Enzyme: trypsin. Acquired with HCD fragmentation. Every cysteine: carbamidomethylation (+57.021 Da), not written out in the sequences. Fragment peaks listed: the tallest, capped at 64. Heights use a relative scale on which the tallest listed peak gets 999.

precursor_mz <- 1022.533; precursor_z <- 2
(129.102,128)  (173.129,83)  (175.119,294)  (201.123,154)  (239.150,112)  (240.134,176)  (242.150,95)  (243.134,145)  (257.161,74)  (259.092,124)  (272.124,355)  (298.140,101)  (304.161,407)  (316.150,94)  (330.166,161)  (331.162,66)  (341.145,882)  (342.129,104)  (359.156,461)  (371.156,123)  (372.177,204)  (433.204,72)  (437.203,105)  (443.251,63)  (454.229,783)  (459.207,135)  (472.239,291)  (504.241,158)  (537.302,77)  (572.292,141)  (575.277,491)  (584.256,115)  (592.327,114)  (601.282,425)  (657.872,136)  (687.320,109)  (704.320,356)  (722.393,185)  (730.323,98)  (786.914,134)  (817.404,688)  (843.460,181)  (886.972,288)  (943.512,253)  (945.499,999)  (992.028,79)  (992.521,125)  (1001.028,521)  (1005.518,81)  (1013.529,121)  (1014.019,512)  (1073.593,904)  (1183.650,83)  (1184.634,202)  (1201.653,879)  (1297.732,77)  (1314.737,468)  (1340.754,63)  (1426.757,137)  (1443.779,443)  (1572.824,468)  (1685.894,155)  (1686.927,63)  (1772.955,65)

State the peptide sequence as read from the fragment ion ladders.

From precursor m/z 1022.533 and charge 2+, the neutral mass comes to 2043.051 Da.

In the y series, reading runs from the C-terminus and begins at water plus a proton (19.018):
y1 175.119: +156.101 = R
y2 304.161: +129.042 = E
y3 433.204: +129.043 = E
y4 504.241: +71.037 = A
y5 575.277: +71.036 = A
y6 704.320: +129.043 = E
y7 817.404: +113.084 = L/I
y8 945.499: +128.095 = K
y9 1073.593: +128.094 = K
y10 1201.653: +128.060 = Q
y11 1314.737: +113.084 = L/I
y12 1443.779: +129.042 = E
y13 1572.824: +129.045 = E
y14 1685.894: +113.070 = L/I
Taking the last y ion from MH+ leaves 358.16 = residues not identified by this step

b series read N-terminus first; origin at a proton (1.007):
b2 272.124: +271.117 = perhaps D + R (order unknown)
b3 359.156: +87.032 = S
b4 472.239: +113.083 = L/I
b5 601.282: +129.043 = E
b6 730.323: +129.041 = E

Combined: [gap 271.117]SLEELQKKLEAAEER. These steps give only the mass of each gap. L = Leu or Ile.

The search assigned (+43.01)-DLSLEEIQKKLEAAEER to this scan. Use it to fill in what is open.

Gap 271.117 -> (+43.01)-DL (271.117)
Total: 2043.048 Da calculated, 2043.051 Da from the precursor.

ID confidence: confident
Labelled peaks: y1 (175.12), y2 (304.16), y3 (433.20), y4 (504.24), y5 (575.28), y6 (704.32), y7 (817.40), y8 (945.50), y9 (1073.59), y9²⁺ (537.30), y10 (1201.65), y11 (1314.74), y11²⁺ (657.87), y12 (1443.78), y12²⁺ (722.39), y13 (1572.82), y13²⁺ (786.91), y14 (1685.89), y14²⁺ (843.46), y15²⁺ (886.97), y16²⁺ (943.51), b2 (272.12), b3 (359.16), b4 (472.24), b5 (601.28), b6 (730.32), y10-H2O (1183.65), y10-NH3 (1184.63), y10-H2O²⁺ (592.33), y12-NH3 (1426.76), b3-H2O (341.15), b4-H2O (454.23), a3 (331.16), precursor-H2O²⁺ (1013.53), precursor-NH3²⁺ (1014.02), int LS-CO (173.13), int LS (201.12), int IQ (242.15), int LE (243.13), int QK (257.16), int EE (259.09), int SLE (330.17), int LEE (372.18), int LSLE (443.25), int SLEE (459.21)